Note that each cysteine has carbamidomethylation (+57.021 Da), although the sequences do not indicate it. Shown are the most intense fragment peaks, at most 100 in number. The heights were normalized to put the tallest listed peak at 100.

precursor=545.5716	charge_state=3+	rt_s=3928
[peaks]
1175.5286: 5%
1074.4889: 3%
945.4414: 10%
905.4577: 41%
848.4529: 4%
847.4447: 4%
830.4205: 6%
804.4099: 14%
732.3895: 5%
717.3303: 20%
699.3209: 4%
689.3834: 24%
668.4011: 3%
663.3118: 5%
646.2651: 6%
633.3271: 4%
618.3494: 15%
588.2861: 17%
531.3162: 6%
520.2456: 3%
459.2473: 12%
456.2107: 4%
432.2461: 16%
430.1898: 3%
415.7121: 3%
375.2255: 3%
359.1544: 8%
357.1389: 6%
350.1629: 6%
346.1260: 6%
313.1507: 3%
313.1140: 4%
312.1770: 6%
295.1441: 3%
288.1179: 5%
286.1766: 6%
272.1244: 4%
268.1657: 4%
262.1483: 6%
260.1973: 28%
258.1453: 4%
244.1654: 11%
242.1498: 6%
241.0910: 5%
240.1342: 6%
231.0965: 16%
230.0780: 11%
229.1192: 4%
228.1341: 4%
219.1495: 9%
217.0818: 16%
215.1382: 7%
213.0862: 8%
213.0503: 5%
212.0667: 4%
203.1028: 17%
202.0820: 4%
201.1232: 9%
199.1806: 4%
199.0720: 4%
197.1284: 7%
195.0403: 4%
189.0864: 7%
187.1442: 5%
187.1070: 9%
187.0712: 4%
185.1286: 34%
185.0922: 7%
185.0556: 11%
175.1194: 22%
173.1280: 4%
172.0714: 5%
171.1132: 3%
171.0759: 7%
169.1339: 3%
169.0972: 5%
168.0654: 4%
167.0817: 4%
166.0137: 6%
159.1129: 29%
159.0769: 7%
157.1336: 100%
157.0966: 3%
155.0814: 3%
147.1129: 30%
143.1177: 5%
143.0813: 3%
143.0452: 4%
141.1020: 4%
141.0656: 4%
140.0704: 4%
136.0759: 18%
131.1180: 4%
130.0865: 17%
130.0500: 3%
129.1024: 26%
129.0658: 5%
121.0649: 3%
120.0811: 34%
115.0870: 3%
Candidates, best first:
1. DNTETEDIEEFHR 99%
Modifications: none
Molecular formula: C67H99N19O29
Calculated mass: 1633.6856 Da
Share of listed intensity explained: 19%
Backbone bonds with an ion: 10 of 12
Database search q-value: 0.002
From protein: Vitellogenin-2 (vit-2, P05690)
Location: 1455-1467
Neutral mass: 1633.693 Da
Specificity: one end was not made by the enzyme
Matched peaks: imm(F) 120.0811 | y1 175.1194 | y5 717.3303 | y4 588.2861 | y3 459.2473 | b2 230.0780 | y7 945.4414 | y6 830.4205 | y2 312.1770 | y5-H2O++ 350.1629 | y9 1175.5286 | b2-NH3 213.0503 | b2-H2O 212.0667 | y5-H2O 699.3209 | b3-H2O 313.1140 | a2 202.0820 | y8 1074.4889 | y6++ 415.7121

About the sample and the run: Species listed for the study: Caenorhabditis elegans and Homo sapiens. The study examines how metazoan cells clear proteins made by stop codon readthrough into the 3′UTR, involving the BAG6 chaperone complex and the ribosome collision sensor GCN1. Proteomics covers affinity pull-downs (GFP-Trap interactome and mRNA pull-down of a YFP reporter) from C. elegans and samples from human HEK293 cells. Digest: trypsin. The instrument in this experiment was Q Exactive HF; ions were fragmented by HCD.